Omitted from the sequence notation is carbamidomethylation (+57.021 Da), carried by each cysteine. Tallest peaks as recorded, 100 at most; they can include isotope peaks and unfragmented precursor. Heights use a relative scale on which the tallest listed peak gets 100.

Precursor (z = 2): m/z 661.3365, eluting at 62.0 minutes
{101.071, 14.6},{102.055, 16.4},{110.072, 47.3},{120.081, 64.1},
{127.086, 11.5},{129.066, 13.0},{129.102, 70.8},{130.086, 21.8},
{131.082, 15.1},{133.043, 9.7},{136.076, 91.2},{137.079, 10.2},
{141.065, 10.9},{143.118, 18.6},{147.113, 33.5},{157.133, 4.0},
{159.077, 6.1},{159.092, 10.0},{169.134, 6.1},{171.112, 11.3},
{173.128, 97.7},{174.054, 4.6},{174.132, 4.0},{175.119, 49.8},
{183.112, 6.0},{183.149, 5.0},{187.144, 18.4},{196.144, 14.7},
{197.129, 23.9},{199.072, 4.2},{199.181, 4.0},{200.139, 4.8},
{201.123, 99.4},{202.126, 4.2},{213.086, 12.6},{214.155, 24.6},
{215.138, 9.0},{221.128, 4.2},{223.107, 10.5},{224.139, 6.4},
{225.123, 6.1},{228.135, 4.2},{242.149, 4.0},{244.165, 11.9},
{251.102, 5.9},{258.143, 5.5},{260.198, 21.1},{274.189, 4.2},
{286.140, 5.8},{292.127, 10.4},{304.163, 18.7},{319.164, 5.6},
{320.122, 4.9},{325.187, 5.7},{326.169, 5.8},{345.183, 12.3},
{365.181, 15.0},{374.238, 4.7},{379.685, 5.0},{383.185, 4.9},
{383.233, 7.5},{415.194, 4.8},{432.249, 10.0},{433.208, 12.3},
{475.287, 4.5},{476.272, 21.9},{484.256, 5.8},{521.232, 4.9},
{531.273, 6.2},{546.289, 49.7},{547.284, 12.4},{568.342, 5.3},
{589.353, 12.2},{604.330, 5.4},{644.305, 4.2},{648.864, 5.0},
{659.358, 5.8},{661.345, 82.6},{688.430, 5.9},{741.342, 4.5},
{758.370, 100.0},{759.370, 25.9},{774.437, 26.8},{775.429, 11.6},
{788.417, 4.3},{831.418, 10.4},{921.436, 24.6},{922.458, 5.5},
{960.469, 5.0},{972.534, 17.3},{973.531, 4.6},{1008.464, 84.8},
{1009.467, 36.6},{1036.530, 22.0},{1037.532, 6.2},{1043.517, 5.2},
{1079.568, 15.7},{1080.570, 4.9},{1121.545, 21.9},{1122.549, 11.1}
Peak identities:
175.119	y1+ +R
304.163	y2+ +E
433.208	y3+ +E
546.289	y4+ +I
758.370	y6+ +PD
379.685	y6++
921.436	y7+ +Y
1008.464	y8+ +S
1121.545	y9+ +I
201.123	b2+ +SL
415.194	y3-H2O+
741.342	y6-NH3+
183.112	b2-H2O+
383.233	b4-H2O+
173.128	a2+
213.086	internal PD
223.107	internal SY-CO
251.102	internal SY
326.169	internal PDI
102.055	immonium E
136.076	immonium Y
137.079	immonium Y M+1
174.132	a2+ M+1
202.126	b2+ M+1
759.370	y6+ M+1
1009.467	y8+ M+1
1122.549	y9+ M+1
Top hit: SLISYPDIEER
Estimated probability: 99%
Formula: C58H92N14O21; Theoretical neutral mass: 1320.6561 Da; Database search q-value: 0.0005; Protein: Chitin-binding type-2 domain-containing protein (DPMN_064731, A0A9D4CE42); Protein's organism: Dreissena polymorpha; Residues whose order the peaks leave open: S1-L2, P6-D7
Likely co-fragmented peptide: DGISNM[+15.9949]VISEIK [z=2] - y1+ 147.113, y2+ 260.198, b3+ 286.140, y4+ 476.272, y5+ 589.353, y6+ 688.430, y9+ 1036.530

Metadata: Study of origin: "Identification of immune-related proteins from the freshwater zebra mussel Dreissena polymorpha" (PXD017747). Material from Dreissena polymorpha was analysed. Protein digestion was performed with trypsin. Note that the instrument was Q Exactive HF.